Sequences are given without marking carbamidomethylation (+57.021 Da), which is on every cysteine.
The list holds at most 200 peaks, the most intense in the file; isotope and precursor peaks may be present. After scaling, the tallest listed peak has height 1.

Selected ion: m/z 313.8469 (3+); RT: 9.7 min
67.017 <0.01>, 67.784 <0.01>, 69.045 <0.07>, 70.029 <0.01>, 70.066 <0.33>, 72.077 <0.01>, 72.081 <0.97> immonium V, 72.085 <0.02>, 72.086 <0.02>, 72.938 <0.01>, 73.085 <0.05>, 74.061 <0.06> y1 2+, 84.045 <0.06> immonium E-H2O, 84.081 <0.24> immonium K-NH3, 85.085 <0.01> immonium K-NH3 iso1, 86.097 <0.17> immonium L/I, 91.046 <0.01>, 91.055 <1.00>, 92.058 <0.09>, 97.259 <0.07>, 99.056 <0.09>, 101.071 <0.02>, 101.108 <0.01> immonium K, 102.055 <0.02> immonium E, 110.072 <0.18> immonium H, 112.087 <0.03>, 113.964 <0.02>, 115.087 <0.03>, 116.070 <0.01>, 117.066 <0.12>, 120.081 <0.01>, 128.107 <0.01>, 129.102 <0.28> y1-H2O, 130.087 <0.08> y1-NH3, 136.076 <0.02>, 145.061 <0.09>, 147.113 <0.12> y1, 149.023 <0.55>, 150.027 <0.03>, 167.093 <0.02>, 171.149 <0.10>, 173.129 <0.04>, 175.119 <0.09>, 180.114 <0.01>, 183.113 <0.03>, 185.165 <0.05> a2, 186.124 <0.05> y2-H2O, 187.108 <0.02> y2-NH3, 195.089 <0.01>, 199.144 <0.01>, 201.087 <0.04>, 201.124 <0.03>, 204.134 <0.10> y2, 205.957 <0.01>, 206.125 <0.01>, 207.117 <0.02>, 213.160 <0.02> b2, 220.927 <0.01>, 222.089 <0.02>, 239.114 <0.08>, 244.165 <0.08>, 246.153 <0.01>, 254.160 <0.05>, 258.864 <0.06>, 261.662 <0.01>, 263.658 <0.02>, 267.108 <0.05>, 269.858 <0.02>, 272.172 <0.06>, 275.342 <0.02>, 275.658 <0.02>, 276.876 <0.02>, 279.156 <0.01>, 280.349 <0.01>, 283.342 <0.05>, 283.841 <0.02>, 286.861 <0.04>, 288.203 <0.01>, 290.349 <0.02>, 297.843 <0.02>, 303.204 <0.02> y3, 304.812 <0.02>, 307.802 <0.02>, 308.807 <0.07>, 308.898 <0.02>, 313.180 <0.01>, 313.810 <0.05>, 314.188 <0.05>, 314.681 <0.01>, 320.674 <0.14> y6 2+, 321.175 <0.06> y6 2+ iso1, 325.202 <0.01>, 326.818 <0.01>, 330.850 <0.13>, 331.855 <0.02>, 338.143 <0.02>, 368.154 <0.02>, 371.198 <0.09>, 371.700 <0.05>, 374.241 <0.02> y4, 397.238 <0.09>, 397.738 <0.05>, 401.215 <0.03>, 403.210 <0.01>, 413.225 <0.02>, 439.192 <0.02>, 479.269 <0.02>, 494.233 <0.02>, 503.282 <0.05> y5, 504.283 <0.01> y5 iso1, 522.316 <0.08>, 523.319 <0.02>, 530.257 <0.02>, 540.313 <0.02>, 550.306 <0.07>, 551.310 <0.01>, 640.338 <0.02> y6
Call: VLSHEAVGK (99%)
Modified residues: none
Formula: C41H70N12O13
Theoretical neutral mass: 938.5185 Da
Intensity explained: 36%
Bonds covered: 7 of 8
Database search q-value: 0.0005
Measured neutral mass: 938.519 Da
Residues the ladder does not order: V1-L2

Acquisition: Proteolysis: trypsin. The fragmentation method was HCD.